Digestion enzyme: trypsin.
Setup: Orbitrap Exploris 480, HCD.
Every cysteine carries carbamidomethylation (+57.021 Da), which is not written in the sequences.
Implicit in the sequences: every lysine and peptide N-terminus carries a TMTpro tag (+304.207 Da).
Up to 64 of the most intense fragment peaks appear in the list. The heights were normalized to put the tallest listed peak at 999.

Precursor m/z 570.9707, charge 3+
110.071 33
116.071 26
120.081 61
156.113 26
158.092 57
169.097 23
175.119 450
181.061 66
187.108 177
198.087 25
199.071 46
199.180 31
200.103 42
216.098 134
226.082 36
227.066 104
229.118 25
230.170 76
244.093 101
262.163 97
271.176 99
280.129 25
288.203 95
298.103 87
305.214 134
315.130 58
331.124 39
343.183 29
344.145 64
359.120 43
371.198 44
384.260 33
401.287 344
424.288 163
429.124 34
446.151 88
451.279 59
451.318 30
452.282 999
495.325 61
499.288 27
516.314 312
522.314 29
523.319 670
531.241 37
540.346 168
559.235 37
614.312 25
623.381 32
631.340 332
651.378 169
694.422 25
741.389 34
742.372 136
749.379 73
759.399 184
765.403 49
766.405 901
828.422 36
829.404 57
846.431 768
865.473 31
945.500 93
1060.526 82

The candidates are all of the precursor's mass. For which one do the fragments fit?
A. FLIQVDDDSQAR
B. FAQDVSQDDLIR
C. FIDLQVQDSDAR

Option: B; peptide: FAQDVSQDDLIR. Match counts for b and y ions: 2 for A, 14 for B and 2 for C.

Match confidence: 0.99
Fragment matches: 452.28 is b1, 766.41 is b4, 846.43 is y7, 523.32 is b2, 175.12 is y1, 401.29 is y3, 631.34 is y5, 516.31 is y4, 759.40 is y6, 187.11 is internal-VS, 651.38 is b3, 424.29 is a1, 742.37 is y6-NH3, 216.10 is internal-SQ, 305.21 is whole tag, 244.09 is internal-QD, 271.18 is y2-NH3, 288.20 is y2, 945.50 is y8, 446.15 is internal-SQDD, 1060.53 is y9, 749.38 is b4-NH3, 344.15 is internal-DDL, 120.08 is immonium F, 495.33 is a2, 315.13 is internal-AQD, 158.09 is y1-NH3, 829.40 is y7-NH3, 371.20 is y6-H2O++, 359.12 is internal-QDD, 200.10 is internal-AQ, 331.12 is internal-SQD, 828.42 is y7-H2O, 741.39 is y6-H2O, 384.26 is y3-NH3, 623.38 is a3, 865.47 is b5, 499.29 is y4-NH3, 614.31 is y5-NH3, 229.12 is internal-DL, 198.09 is internal-SQ-H2O, 169.10 is internal-VS-H2O